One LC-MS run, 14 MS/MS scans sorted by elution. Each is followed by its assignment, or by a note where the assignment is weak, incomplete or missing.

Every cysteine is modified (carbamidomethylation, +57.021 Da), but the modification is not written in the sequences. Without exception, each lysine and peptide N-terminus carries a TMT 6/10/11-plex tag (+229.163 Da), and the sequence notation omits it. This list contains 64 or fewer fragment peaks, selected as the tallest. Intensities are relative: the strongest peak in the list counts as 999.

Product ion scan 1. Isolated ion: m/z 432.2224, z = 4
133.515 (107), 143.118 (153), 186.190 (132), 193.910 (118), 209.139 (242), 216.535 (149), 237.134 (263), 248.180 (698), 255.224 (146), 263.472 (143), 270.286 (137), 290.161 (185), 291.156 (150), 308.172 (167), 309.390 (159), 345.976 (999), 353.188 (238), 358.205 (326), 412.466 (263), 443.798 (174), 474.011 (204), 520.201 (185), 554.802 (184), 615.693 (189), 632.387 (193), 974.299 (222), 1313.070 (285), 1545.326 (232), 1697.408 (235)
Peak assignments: -
First choice: none found

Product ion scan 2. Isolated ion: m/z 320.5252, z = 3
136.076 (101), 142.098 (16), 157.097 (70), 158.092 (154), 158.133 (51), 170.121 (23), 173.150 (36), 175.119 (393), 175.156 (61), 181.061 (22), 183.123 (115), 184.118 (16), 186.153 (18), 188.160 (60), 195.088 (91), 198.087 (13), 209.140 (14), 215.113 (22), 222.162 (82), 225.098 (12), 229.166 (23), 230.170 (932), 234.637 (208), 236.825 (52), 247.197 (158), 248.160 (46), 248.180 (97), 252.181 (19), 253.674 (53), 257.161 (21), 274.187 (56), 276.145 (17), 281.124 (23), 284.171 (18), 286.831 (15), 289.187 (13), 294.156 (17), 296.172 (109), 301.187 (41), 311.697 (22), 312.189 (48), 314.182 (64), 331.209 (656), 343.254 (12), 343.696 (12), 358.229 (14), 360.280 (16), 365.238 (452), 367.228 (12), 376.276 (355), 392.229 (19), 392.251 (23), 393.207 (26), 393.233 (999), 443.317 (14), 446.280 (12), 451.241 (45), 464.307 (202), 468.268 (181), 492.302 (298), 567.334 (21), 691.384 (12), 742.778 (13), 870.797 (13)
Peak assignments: -
First choice: none found

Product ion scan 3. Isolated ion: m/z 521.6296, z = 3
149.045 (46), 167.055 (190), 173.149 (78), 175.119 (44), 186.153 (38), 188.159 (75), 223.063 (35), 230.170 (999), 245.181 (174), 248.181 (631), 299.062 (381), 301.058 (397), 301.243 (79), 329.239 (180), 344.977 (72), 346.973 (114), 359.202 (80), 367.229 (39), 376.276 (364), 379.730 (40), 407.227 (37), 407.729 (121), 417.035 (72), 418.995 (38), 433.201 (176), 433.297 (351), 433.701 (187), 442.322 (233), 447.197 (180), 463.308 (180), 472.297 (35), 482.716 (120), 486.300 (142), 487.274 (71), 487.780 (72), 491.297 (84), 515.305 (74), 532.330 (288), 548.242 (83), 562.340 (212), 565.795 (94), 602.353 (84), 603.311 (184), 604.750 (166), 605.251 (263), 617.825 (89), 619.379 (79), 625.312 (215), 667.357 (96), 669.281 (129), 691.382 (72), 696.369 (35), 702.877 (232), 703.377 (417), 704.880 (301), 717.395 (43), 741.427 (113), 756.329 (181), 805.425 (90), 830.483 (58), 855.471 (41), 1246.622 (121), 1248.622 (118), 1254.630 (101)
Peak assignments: 230.170 (whole tag), 376.276 (y1), 433.297 (y2), 442.322 (b2), 562.340 (y3), 329.239 (b1), 741.427 (b4-NH3), 565.795 (b7++), 805.425 (y5), 617.825 (y8++), 602.353 (b3), 301.243 (a1), 691.382 (y4), 855.471 (b5-NH3), 379.730 (b4++)
First choice: VLCRNEEGK (99%)
Modifications: only the fixed ones
Molecular formula: C60[13C]8H117N17[15N]2O20S
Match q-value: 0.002

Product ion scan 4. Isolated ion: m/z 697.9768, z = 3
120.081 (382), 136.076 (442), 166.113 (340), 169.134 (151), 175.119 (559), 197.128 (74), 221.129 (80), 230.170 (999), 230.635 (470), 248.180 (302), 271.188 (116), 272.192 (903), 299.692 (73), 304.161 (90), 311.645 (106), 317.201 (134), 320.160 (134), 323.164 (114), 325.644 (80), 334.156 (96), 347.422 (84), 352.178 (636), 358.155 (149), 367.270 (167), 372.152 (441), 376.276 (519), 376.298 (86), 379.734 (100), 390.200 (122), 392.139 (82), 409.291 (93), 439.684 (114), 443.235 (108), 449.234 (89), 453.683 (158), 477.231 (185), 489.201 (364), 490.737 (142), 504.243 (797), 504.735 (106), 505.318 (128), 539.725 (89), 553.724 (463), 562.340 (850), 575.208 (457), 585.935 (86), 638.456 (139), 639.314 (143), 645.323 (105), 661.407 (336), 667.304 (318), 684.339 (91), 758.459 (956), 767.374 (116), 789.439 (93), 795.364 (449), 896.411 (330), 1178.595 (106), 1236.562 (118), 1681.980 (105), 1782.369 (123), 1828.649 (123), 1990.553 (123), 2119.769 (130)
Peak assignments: 230.170 (whole tag), 504.243 (b2), 352.178 (y6++), 175.119 (y1), 230.635 (y3++), 795.364 (b4), 136.076 (immonium Y), 120.081 (immonium F), 166.113 (y2++), 896.411 (b5), 667.304 (b3), 639.314 (a3), 390.200 (b1), 767.374 (a4), 443.235 (y3-NH3)
First choice: CNYQTFCADGADERR (98%)
Modifications: only the fixed ones
Molecular formula: C82[13C]4H131N26[15N]O30S2
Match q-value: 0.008

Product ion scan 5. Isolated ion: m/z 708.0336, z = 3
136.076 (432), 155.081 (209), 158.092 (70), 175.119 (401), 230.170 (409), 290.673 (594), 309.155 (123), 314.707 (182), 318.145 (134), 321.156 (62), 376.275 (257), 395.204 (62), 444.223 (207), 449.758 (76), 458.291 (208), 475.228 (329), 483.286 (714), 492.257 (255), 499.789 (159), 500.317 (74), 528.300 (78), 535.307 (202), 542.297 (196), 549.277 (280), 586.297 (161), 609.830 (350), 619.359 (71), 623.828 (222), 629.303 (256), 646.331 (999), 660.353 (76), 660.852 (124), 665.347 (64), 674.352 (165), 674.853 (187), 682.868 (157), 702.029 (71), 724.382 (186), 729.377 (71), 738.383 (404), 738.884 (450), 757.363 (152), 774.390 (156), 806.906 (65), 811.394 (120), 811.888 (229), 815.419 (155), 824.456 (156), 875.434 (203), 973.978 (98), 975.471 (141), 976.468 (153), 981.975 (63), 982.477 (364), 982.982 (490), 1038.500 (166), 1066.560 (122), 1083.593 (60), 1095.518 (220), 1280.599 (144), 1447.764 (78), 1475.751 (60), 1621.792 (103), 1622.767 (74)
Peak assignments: 646.331 (y5), 738.884 (b10++), 136.076 (immonium Y), 230.170 (whole tag), 175.119 (y1), 982.477 (b6), 549.277 (y4), 629.303 (y5-NH3), 492.257 (b2), 674.853 (b9++), 774.390 (y6), 757.363 (y6-NH3), 702.029 (precursor-H2O+++), 158.092 (y1-NH3)
First choice: MMVNNYRPLQPLM[+15.9949]NR (65%); or anything else (35%)

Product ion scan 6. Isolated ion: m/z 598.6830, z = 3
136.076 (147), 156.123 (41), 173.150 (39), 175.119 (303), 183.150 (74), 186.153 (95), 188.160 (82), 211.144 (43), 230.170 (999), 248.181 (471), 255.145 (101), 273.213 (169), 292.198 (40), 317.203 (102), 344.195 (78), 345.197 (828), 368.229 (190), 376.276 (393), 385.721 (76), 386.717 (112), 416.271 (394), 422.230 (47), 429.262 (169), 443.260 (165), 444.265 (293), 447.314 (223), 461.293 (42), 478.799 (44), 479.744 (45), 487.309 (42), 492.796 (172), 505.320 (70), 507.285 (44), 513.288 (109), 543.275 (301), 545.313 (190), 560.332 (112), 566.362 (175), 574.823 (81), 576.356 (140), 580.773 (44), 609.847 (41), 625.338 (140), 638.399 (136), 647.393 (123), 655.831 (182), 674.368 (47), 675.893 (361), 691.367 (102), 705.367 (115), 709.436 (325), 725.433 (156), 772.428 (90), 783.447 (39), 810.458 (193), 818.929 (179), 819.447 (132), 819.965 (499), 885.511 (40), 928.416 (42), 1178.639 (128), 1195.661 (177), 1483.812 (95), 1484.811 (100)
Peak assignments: 230.170 (whole tag), 376.276 (y1), 810.458 (y5), 492.796 (b7++), 443.260 (b6++), 136.076 (immonium Y), 386.717 (b5++), 772.428 (b5), 505.320 (y2), 487.309 (y2-H2O), 885.511 (b6)
First choice: RANSNLVAAYEK (50%); or anything else (50%)

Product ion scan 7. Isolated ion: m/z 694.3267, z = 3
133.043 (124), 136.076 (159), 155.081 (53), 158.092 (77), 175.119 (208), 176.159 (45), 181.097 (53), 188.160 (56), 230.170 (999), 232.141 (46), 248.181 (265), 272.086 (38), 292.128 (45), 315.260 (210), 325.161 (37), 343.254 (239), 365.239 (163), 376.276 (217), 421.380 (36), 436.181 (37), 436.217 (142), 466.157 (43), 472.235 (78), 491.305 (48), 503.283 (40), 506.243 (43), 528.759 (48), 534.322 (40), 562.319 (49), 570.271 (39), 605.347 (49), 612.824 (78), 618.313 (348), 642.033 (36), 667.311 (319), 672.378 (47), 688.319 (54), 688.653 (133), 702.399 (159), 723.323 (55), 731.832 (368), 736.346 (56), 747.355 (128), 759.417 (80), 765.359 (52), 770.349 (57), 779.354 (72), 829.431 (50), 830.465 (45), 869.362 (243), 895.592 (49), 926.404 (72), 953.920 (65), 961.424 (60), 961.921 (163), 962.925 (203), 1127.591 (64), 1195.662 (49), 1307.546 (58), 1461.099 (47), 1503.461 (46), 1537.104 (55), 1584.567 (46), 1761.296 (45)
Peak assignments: -
First choice: unknown

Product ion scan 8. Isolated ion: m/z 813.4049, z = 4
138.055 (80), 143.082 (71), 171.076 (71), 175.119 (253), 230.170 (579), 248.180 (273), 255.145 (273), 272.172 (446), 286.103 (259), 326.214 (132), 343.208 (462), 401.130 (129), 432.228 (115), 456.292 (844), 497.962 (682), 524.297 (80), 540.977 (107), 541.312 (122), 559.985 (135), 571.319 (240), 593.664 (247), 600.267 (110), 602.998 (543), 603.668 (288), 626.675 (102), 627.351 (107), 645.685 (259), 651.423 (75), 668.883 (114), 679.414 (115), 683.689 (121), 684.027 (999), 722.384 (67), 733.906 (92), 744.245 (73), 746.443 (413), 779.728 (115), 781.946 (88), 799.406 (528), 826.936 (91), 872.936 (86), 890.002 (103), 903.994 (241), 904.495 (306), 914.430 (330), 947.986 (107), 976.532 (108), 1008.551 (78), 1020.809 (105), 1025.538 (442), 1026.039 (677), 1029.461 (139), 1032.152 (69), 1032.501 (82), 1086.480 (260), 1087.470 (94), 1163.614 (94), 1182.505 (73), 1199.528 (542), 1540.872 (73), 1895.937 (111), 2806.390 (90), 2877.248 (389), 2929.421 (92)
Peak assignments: -
First choice: no reliable match

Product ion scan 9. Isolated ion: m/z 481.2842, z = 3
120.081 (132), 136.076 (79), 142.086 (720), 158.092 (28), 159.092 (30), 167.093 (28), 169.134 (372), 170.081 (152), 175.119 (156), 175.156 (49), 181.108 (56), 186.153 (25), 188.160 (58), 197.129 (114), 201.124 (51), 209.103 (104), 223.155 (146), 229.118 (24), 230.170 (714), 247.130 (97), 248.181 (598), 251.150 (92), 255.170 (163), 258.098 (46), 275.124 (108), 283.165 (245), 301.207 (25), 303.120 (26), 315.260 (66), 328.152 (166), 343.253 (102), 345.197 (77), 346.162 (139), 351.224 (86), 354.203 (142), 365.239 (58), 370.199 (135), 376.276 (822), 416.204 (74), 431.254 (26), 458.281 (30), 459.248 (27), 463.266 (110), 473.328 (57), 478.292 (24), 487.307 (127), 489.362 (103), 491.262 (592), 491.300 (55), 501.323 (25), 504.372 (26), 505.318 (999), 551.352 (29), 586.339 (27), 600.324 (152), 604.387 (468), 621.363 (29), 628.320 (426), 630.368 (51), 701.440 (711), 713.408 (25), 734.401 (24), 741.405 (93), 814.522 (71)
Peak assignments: -
First choice: no peptide assigned

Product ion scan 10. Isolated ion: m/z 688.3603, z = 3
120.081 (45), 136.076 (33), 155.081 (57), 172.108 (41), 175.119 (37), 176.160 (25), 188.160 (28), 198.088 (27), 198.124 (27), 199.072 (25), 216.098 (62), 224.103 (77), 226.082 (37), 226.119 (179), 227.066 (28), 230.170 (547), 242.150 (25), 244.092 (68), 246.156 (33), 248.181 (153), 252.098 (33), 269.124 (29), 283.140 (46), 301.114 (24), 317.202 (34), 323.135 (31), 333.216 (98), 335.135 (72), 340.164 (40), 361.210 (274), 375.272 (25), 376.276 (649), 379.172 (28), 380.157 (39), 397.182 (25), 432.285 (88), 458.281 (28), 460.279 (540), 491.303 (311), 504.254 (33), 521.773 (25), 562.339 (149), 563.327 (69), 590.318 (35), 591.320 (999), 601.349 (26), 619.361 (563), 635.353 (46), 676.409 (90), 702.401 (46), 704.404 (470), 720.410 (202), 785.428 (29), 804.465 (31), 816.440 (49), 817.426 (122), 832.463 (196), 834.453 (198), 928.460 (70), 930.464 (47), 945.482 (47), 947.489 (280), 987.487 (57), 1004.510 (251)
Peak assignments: -
First choice: no peptide assigned

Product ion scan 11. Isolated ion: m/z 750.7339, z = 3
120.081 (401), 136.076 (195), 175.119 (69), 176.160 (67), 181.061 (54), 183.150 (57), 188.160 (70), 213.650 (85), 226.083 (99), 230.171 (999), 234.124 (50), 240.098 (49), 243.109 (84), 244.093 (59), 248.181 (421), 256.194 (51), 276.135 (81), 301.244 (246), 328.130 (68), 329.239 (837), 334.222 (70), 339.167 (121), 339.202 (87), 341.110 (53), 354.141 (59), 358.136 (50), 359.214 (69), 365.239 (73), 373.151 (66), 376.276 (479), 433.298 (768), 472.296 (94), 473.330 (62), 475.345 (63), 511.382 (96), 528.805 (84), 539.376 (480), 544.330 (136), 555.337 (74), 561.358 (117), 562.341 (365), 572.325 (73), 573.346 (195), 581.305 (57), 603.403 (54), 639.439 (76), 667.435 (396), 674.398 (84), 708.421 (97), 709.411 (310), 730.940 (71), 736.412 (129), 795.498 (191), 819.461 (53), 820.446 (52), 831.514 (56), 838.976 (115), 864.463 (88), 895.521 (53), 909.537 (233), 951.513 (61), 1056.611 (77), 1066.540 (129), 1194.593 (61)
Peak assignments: -
First choice: no reliable match

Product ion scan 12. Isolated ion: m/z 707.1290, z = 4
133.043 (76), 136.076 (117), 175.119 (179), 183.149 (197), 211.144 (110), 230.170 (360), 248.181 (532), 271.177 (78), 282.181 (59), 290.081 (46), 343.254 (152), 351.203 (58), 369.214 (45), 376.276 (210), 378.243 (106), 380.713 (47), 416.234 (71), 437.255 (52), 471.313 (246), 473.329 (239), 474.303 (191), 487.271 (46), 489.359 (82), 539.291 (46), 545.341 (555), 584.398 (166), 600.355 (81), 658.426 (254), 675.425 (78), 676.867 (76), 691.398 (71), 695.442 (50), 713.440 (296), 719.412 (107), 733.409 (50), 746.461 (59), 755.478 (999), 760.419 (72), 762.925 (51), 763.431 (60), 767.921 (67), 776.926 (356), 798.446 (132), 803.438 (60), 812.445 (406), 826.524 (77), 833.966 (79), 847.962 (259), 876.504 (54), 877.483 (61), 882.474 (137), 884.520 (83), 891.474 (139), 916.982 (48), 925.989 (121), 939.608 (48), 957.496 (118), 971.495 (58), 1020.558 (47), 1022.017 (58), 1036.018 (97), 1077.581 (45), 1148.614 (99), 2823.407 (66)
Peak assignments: -
First choice: not identified

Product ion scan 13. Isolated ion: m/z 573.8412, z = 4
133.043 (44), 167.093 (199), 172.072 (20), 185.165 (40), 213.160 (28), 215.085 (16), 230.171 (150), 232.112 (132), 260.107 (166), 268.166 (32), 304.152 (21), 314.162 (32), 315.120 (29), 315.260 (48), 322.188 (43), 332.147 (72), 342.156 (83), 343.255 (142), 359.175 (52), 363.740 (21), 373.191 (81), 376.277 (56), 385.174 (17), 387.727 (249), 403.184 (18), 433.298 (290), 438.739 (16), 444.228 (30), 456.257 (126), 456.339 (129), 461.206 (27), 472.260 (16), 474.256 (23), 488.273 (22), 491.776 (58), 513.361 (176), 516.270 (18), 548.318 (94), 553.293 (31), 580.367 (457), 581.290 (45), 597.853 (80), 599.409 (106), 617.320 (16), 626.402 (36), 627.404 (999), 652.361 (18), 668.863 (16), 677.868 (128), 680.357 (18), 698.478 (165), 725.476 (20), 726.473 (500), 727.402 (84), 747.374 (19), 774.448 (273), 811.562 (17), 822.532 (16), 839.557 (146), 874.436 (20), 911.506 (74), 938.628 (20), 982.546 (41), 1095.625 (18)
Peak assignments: -
First choice: unassigned

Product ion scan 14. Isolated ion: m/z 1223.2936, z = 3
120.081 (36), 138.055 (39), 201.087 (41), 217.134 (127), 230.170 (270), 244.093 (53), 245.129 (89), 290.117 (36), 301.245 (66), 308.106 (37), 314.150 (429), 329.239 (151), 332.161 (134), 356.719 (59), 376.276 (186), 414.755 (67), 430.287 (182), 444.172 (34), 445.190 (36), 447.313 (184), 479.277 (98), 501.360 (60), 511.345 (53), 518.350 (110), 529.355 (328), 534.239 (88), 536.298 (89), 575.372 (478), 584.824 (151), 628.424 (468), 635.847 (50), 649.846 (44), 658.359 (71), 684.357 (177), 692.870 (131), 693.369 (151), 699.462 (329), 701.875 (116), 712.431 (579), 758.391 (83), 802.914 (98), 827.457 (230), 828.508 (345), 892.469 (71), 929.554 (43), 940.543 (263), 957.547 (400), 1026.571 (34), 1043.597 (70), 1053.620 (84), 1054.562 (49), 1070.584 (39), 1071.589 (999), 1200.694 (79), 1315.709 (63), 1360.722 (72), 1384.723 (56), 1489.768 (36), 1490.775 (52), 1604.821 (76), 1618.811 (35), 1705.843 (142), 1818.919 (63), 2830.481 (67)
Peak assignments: -
First choice: unassigned

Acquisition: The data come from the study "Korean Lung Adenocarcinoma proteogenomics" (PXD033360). The material is from Homo sapiens. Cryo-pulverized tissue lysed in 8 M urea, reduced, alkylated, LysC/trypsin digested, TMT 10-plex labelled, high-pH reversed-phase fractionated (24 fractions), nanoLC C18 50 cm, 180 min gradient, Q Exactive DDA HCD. Recorded for this sample: material: lung tissue; clinical group: never-smoker lung adenocarcinoma without EGFR or ALK alteration; extract: tryptic peptides, high-pH reversed-phase fraction, global proteome; fraction: 21. The digesting enzyme was trypsin. Fragmentation by HCD; spectra measured on Q Exactive.